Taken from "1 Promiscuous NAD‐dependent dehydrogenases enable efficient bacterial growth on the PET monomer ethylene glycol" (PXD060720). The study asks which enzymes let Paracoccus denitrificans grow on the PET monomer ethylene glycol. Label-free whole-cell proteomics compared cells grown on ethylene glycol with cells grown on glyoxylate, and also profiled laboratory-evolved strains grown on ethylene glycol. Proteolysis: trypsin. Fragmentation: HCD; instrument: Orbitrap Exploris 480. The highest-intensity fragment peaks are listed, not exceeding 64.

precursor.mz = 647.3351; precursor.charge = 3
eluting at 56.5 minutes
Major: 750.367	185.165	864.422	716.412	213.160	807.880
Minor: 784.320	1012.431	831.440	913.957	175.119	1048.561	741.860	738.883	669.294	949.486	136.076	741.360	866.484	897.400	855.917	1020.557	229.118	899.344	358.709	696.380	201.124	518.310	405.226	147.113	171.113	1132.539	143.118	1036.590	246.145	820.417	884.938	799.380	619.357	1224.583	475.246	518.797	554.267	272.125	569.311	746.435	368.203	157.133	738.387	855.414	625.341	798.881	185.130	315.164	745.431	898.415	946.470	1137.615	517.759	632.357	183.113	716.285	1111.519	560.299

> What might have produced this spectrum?
* LVIDPNRGEDDPTLVMR, 0.99

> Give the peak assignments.
ion	m/z
y1	175.119
y3	405.226
y4	518.310
y5	619.357
y6	716.412
y6²⁺	358.709
y7	831.440
y8	946.470
y10	1132.539
y13²⁺	750.367
y14²⁺	807.880
y15²⁺	864.422
y16²⁺	913.957
b2	213.160
b11	1224.583
y13-H2O²⁺	741.360
y13-NH3²⁺	741.860
y14-H2O²⁺	798.881
y15-H2O²⁺	855.414
y15-NH3²⁺	855.917
a2	185.165
ID-CO internal	201.124
ID internal	229.118
PNR internal	368.203
PNRGE internal	554.267
PNRGED internal	669.294
y14-H2O²⁺ isotope	799.380

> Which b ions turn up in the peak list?
b2 and b11.

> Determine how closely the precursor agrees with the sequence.
+0.1 ppm, based on a calculated m/z of 647.3350.

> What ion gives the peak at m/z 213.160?
The signal at m/z 213.160 corresponds to b2, namely the first 2 residues (LV), charge 1+.

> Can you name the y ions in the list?
y1, y3, y4, y5, y6, y7, y8, y10, y13, y14, y15 and y16.